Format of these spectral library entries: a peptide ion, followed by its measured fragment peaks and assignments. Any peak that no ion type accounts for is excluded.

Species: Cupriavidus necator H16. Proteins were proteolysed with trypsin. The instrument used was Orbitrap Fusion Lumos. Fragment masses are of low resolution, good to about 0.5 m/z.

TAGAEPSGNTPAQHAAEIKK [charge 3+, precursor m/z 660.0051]
145.11	309 = a2+
173.04	515 = b2+
230.07	782 = b3+
283.11	320 = b4-H2O+
388.18	315 = y3+
455.98	199 = y13+++
583.78	265 = y17+++
597.17	681 = y11++
726.18	483 = y14++
774.77	999 = y15++
875.36	363 = y17++
903.21	803 = y18++
924.35	344 = y8+
1092.68	300 = y10+
Confidence: 0.99

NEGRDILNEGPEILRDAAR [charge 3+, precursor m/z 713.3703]
175.03	414 = y1+
226.05	193 = b2-H2O+
243.92	290 = b2+
284.05	176 = b3-NH3+
317.15	613 = y3+
432.17	258 = y4+
521.23	169 = b9++ or y9++
549.19	999 = y10++
572.17	460 = b5+
613.82	237 = y11++
632.69	817 = y17+++
653.71	206 = b12-H2O++
685.15	179 = b6+
707.48	869 = prec-H2O+++
727.37	415 = y13++
911.21	634 = b16++
982.56	571 = b18++
1041.35	560 = b9+
Confidence: 0.99

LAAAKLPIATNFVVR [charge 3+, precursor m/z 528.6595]
157.05	435 = a2+ or y1-H2O+
175.05	148 = y1+
185.08	385 = b2+
256.07	95 = b3+
274.06	152 = y2+
333.05	166 = b7++
373.17	237 = y3+
455.13	381 = b5+
456.28	106 = b5+ iso1
466.75	90 = b10-H2O++
508.93	59 = y9++
520.28	343 = y4+
521.26	67 = y4+ iso1
550.27	56 = b6-H2O+
568.29	103 = b6+
634.29	446 = y5+
665.41	159 = b7+
735.29	387 = y6+
735.77	149 = y14++
778.37	84 = b8+
788.39	66 = y7-H2O+
806.39	524 = y7+
807.40	135 = y7+ iso1
849.54	79 = b9+
919.42	82 = y8+
998.47	168 = y9-H2O+
1016.49	999 = y9+
1017.49	452 = y9+ iso1
1129.53	121 = y10+
1130.59	91 = y10+ iso1
Confidence: 0.99

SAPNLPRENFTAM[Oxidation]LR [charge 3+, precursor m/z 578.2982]
159.00	204 = b2+
435.05	118 = y3+ or y7++
466.16	69 = b5-NH3+
506.23	237 = y4+
525.82	579 = y13+++
607.27	208 = y5+
625.66	999 = y10++
650.19	82 = b12++
682.22	347 = y11++
739.32	858 = y12++
787.74	691 = y13++
Confidence: 0.99